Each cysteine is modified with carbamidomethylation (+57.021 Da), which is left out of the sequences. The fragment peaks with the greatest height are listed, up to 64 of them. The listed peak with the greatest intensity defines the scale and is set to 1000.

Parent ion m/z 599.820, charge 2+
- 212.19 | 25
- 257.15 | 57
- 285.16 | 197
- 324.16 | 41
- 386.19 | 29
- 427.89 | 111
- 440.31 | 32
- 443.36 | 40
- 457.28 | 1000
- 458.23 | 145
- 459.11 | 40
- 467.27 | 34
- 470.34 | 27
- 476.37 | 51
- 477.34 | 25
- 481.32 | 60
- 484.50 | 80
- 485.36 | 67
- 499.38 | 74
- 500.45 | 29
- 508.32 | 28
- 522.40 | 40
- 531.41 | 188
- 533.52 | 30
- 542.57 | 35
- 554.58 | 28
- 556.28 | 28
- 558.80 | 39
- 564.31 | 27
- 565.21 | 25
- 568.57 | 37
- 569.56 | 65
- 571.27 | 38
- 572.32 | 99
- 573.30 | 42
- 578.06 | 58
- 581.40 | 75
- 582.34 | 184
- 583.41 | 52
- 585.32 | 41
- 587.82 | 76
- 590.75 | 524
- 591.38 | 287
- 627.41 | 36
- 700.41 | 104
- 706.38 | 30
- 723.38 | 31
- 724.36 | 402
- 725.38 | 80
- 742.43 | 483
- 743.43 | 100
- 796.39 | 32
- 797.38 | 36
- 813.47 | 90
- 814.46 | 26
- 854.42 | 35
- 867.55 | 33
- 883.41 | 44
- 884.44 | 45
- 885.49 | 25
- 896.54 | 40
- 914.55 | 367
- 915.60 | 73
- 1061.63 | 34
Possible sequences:
1) HFTIKDPANR, firm, 99%
Elemental formula: C53H83N17O15 | Explained intensity: 67% | Backbone bonds with an ion: 6 of 9 | Protein match: Lysosomal alpha-glucosidase (GAA, P10253) | Taxon: Homo sapiens | Measured neutral mass: 1197.625 Da | Termini: one end was not made by the enzyme | Order not fixed by the main ion series: P7-R10
Assigned peaks:
* 257.15 = a2+
* 285.16 = b2+
* 386.19 = b3+
* 440.31 = y4-NH3+
* 457.28 = y4+
* 458.23 = y4+ isotope
* 481.32 = b4-H2O+
* 499.38 = b4+
* 500.45 = b4+ isotope
* 531.41 = y9++
* 572.32 = y5+
* 573.30 = y5+ isotope
* 590.75 = parent-H2O++
* 627.41 = b5+
* 700.41 = y6+
* 724.36 = b6-H2O+
* 742.43 = b6+
* 743.43 = b6+ isotope
* 813.47 = y7+
* 814.46 = y7+ isotope
* 896.54 = y8-H2O+
* 914.55 = y8+
* 915.60 = y8+ isotope
* 1061.63 = y9+

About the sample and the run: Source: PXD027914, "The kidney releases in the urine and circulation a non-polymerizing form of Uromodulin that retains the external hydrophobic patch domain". The sample is from Homo sapiens. Protease used: trypsin. The spectra were recorded with CID fragmentation. Fragments were measured at unit resolution, so match them within 0.5 m/z.